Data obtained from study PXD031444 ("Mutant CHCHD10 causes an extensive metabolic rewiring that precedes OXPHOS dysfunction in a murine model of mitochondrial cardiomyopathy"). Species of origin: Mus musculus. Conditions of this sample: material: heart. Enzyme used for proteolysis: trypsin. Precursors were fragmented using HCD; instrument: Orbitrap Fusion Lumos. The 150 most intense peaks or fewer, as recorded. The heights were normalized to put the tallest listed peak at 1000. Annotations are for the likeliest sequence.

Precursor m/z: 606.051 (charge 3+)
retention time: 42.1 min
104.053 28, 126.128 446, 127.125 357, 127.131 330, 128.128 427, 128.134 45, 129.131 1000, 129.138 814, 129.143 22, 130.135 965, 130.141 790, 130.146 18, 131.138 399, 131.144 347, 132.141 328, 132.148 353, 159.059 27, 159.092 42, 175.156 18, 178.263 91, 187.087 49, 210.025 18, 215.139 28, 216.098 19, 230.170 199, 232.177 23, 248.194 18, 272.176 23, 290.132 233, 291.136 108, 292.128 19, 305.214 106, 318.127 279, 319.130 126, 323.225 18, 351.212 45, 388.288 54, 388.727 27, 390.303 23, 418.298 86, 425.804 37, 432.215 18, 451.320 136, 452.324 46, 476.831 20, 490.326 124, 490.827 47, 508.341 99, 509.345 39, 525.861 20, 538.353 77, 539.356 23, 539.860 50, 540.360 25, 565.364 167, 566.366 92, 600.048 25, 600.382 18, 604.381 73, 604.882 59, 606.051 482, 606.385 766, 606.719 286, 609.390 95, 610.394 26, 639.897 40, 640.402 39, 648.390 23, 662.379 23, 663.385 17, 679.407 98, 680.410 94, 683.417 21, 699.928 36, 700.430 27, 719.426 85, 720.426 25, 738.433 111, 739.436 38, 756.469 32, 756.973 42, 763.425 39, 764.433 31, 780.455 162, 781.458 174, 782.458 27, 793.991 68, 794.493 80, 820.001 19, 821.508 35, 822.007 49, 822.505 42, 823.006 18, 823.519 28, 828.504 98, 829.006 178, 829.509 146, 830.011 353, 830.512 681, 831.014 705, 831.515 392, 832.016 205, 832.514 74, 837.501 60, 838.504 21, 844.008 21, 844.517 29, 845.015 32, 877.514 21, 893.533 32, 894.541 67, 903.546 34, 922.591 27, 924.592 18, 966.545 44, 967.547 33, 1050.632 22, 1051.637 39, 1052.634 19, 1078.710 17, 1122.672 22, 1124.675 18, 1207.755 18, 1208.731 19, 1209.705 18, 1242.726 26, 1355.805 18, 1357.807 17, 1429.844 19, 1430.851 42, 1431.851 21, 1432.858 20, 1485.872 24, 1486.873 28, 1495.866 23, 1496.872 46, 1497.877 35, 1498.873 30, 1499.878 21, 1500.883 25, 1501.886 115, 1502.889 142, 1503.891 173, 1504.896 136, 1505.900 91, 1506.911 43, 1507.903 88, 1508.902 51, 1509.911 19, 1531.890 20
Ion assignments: y1 = 451.320; y2 = 538.353; y3 = 609.390; y4 = 738.433; y5 = 837.501; y6 = 966.545; y7^2 = 699.928; b1 = 418.298; b2^2 = 425.804; b3^2 = 490.326; b4 = 1078.710; b4^2 = 539.860; b5 = 1207.755; b5^2 = 604.381; b6^2 = 639.897; b7^2 = 683.417; y4-18 = 720.426; a1 = 390.303; precursor-18^3 = 600.048; precursor^3 = 606.051; cleaved tag = 305.214; reporter = 126.128; reporter = 127.125; reporter = 127.131; reporter = 128.128; reporter = 128.134; reporter = 129.131; reporter = 129.138; reporter = 129.143; reporter = 130.135; reporter = 130.141; reporter = 130.146; reporter = 131.138; reporter = 131.144; reporter = 132.141; reporter = 132.148; y1 isotope = 452.324; b3^2 isotope = 490.827; y2 isotope = 539.356; b4^2 isotope = 540.360; precursor-18^3 isotope = 600.382; b5^2 isotope = 604.882; precursor^3 isotope = 606.385; precursor^3 2nd isotope = 606.719; y3 isotope = 610.394; b6^2 isotope = 640.402; y7^2 isotope = 700.430; y4 isotope = 739.436; y5 isotope = 838.504; y6 isotope = 967.547
Best candidate: [TMTpro]-LK[TMTpro]EVEASK[TMTpro], probability 99%
Modifications: a TMTpro tag on the N-terminus, a TMTpro tag on K2 and a TMTpro tag on K8
Cleavages seen: 7 of 7
From protein: Protein kinase C and casein kinase II substrate protein 3 (Pacsin3, Q99JB8)
Location: 147-154
Organism: Mus musculus
Observed mass: 1815.131 Da